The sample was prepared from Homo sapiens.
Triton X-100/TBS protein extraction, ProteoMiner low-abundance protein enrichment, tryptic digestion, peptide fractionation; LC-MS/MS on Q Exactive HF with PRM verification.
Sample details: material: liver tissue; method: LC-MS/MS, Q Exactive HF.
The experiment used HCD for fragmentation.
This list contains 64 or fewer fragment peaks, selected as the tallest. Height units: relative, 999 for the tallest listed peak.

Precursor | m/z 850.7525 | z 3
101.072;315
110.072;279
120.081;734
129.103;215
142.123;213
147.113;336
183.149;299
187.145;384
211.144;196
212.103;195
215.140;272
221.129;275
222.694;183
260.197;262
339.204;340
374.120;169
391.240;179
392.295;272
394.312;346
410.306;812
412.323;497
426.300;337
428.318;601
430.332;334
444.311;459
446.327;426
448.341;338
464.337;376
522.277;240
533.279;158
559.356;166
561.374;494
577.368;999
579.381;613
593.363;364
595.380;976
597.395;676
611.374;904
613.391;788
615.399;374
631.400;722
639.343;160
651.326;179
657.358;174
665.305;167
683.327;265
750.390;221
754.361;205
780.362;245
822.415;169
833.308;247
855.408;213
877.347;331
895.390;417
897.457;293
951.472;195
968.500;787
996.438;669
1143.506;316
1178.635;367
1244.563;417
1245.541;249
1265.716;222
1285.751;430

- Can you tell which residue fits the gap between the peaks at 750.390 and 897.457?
  Gap of 147.067 observed, consistent with residue mass 147.068 for phenylalanine (F).

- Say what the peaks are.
  101.072: imm. Q | 110.072: imm. H | 120.081: imm. F | 129.103: y1-H2O | 147.113: y1 | 187.145: a2 | 215.140: b2 | 260.197: y2 | 339.204: internal PLQ | 374.120: internal DEE | 391.240: y3 | 522.277: y4 | 533.279: b10^2+ | 651.326: y5 | 750.390: b7 | 780.362: y6 | 895.390: y7 | 897.457: b8 | 951.472: b9-NH3 | 968.500: b9 | 996.438: y8 | 1143.506: y9 | 1178.635: b11 | 1244.563: y10

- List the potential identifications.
  ITNNGIHFAPLQTFTDEEMMIK (high, 99%)

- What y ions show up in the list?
  y1, y2, y3, y4, y5, y6, y7, y8, y9 and y10.

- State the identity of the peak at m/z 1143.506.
  That's y9 at m/z 1143.506, in other words the last 9 residues (FTDEEMMIK), charge 1+.